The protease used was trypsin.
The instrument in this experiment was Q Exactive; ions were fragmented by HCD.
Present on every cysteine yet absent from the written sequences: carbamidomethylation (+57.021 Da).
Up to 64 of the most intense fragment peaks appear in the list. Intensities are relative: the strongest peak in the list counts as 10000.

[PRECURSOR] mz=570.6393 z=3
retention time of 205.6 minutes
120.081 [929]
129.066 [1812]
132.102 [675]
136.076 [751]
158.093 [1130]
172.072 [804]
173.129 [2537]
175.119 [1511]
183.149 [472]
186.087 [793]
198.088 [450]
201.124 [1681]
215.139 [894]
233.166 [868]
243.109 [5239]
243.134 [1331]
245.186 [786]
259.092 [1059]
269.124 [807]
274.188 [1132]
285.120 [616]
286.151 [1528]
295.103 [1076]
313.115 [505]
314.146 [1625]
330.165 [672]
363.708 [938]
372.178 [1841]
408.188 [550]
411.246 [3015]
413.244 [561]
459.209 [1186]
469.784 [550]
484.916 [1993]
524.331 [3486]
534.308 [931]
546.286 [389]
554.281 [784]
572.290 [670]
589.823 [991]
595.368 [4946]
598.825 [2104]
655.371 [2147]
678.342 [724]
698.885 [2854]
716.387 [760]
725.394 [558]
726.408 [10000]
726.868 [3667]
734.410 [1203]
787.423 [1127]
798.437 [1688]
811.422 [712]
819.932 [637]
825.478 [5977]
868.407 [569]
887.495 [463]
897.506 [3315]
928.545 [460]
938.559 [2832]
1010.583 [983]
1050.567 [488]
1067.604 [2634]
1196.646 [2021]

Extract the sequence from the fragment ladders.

A neutral mass of 1708.896 Da follows from the precursor at m/z 570.6393 with charge 3+.

y ions: C-terminus first, starting mass water plus a proton (19.018):
y1 175.119: +156.101 = R
y2 274.188: +99.069 = V
y3 411.246: +137.058 = H
y4 524.331: +113.085 = L/I
y5 595.368: +71.037 = A
y6 726.408: +131.040 = M
y7 825.478: +99.070 = V
y8 938.559: +113.081 = L/I
y9 1067.604: +129.045 = E
y10 1196.646: +129.042 = E
Beyond the last y ion, up to the whole peptide (MH+): 513.26 = residues not identified by this step

From the N-terminus, the b series, with one proton (1.007) as its origin:
b? 129.066: +128.059 = a gap that fits Q, or A + G (order open)
b? 243.109: +114.043 = N
b? 314.146: +71.037 = A

Across the two ladders, b 314.146 to the complement of y 1196.646: 200.12 = a gap that fits L/I + S, or T + V (order open)

Putting the steps together: (128.059 Da)NA(200.12 Da)EELVMALHVR. This is not a full sequence. Mass does not tell L from I, so L stands for either.

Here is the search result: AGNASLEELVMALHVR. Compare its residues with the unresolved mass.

Gap 128.059 -> AG (128.059)
Gap 200.12 -> SL (200.116)
Whole peptide: calculated 1708.893 Da, measured 1708.896.

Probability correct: 0.99
Identified fragments:
  726.408 y6
  825.478 y7
  243.109 b3
  595.368 y5
  524.331 y4
  411.246 y3
  698.885 y12++
  938.559 y8
  1067.604 y9
  173.129 internal SL-CO
  655.371 y11++
  598.825 y10++
  1196.646 y10
  372.178 internal LEE
  129.066 b2
  201.124 internal SL
  314.146 b4
  286.151 a4
  175.119 y1
  243.134 internal LE
  734.410 y13++
  459.209 internal SLEE
  274.188 y2
  158.093 y1-NH3
  259.092 internal EE
  589.823 y10-H2O++
  363.708 y6++
  534.308 y9++
  215.139 internal LE-CO
  172.072 internal GN
  186.087 internal NA
  811.422 y15-NH3++
  330.165 internal SLE
  819.932 y15++
  868.407 b9-NH3
  413.244 y7++
  725.394 y13-H2O++
  469.784 y8++